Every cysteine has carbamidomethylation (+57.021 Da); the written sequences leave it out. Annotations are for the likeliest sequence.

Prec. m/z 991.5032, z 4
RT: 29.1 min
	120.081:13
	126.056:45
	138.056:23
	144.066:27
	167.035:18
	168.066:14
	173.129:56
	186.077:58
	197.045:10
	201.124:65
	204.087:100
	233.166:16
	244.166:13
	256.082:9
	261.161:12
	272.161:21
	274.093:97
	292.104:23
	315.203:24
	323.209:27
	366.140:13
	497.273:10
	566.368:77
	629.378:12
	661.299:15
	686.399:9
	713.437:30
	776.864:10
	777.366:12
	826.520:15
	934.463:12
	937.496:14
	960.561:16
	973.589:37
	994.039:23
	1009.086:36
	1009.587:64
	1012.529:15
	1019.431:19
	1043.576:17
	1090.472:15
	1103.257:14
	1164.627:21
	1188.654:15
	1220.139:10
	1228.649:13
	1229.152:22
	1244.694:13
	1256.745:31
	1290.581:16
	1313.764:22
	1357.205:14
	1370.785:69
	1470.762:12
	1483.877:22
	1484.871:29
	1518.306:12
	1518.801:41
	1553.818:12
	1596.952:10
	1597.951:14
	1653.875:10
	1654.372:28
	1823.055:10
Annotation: 244.166 y(2); 566.368 y(5); 713.437 y(6); 826.520 y(7); 973.589 y(8); 1256.745 y(11); 1313.764 y(12); 1370.785 y(13); 1483.877 y(14); 1596.952 y(15); 1823.055 y(17); 960.561 y(18)++; 1009.086 y(19)++; 1518.306 y(28)++; 1012.529 y(28)+++; 1553.818 y(29)++; 201.124 b(2); 272.161 b(3); 1290.581 b(12); 173.129 a(2); 138.056 ox HexNAc fragment; 144.066 ox HexNAc fragment; 168.066 ox HexNAc-2H2O; 186.077 ox HexNAc-H2O; 204.087 ox HexNAc; 274.093 ox NeuAc-H2O; 292.104 ox NeuAc; 366.140 ox HexHexNAc; 1653.875 Y0++; 233.166 internal FI-CO; 261.161 internal FI; 323.209 internal PPK; 661.299 internal PSTCSK; 120.081 F immonium; 1009.587 y(19)++ isotope; 1484.871 y(14) isotope; 1518.801 y(28)++ isotope; 1597.951 y(15) isotope; 1654.372 Y0++ isotope
ID: TVAPSTCSKPTCPPPELLGGPSVFIFPPKPK and O-linked sugar of composition HexNAc1Hex1NeuAc1 (+656.228 Da), position not fixed by the fragments - probable, 90%
Neutral mass: 3961.984 Da

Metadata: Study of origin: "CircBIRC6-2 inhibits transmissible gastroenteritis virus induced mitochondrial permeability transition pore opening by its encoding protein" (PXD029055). The sample was obtained from Sus scrofa domesticus. Conditions of this sample: strain: IPEC-J2; material: cells; genotype: overexpression of Flag-BIRC6-236aa; treatment: TGEV infection; dose: 1 MOI; time: 12 h after infection; extract: anti-Flag immunoprecipitate. Cleavage enzyme: trypsin. Mass spectrometer: Orbitrap Fusion Lumos. Fragmentation method: HCD.